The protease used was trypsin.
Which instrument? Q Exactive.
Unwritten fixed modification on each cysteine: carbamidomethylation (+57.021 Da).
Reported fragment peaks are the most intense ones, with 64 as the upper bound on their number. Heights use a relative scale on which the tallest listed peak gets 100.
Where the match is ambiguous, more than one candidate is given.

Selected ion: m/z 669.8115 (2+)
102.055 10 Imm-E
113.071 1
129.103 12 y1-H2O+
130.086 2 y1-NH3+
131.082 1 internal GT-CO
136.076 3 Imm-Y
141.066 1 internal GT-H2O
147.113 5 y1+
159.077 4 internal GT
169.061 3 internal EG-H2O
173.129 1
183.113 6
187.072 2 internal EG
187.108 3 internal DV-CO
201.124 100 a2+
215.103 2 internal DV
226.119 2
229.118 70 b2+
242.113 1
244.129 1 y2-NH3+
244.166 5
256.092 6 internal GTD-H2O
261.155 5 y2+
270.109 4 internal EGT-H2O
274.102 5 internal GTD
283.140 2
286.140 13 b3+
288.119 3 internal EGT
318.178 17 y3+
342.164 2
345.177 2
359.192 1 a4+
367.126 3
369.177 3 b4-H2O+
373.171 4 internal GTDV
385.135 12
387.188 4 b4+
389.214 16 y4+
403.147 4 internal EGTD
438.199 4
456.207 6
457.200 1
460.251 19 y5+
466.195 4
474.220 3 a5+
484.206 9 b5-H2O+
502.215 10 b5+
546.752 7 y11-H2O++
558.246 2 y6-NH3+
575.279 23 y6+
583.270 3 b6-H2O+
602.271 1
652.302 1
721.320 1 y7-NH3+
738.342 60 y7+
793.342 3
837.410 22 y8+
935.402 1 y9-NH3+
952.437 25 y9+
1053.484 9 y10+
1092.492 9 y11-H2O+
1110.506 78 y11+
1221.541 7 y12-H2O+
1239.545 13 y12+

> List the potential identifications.
VEGTDVYDAAGNK
ID confidence: almost certain, 99%

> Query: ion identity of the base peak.
That peak, m/z 201.124, is a2+: the first 2 residues (VE), charge 1+, minus CO.

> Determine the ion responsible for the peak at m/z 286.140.
m/z 286.140 is labelled b3+, which refers to the first 3 residues (VEG), charge 1+.

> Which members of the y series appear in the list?
y1, y2, y3, y4, y5, y6, y7, y8, y9, y10, y11 and y12.